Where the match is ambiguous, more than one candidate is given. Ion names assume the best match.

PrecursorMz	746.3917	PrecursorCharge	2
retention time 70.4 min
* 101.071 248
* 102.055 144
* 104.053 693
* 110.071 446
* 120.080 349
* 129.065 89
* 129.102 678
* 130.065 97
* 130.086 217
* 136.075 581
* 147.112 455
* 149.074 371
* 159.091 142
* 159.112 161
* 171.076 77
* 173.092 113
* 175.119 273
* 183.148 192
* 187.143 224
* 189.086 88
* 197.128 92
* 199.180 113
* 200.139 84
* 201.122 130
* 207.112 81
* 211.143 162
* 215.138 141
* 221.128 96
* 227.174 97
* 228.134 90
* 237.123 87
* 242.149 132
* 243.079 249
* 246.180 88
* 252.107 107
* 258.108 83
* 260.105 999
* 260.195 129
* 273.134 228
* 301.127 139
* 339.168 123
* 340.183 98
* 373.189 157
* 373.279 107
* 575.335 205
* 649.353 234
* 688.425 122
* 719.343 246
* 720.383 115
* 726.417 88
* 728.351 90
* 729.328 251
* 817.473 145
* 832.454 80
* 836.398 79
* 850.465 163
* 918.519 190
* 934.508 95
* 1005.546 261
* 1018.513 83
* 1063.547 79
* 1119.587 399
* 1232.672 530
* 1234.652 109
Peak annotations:
y1	147.112
y2	260.195
y3	373.279
y5	575.335
y6	688.425
y7	817.473
y8	918.519
y9	1005.546
y10	1119.587
y11	1232.672
b2	260.105
b3	373.189
y1-H2O	129.102
y1-NH3	130.086
b2-NH3	243.079
imm Q	101.071
imm E	102.055
imm M	104.053
ID: MQLNSTEISDLIK, 99%
Mods: none | Intensity explained: 46% | Bonds covered: 10 of 12 | Protein match: ATP synthase subunit alpha (atpA, Q9KNH3) | Residues: 1-13 | Organism: Vibrio cholerae | Order taken from the database: M1-Q2, S9-D10

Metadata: Taxon: Vibrio cholerae O1 biovar El Tor str. N16961. Recorded for this sample: material: cell lysate immunoprecipitate; genotype: wild type with SPA-tagged vcdP over-expression plasmid; treatment: anti-FLAG pull-down; medium: LB; time: mid-log phase. The peptides result from digestion with trypsin. For these measurements the instrument was Q Exactive Plus and fragmentation was done by HCD.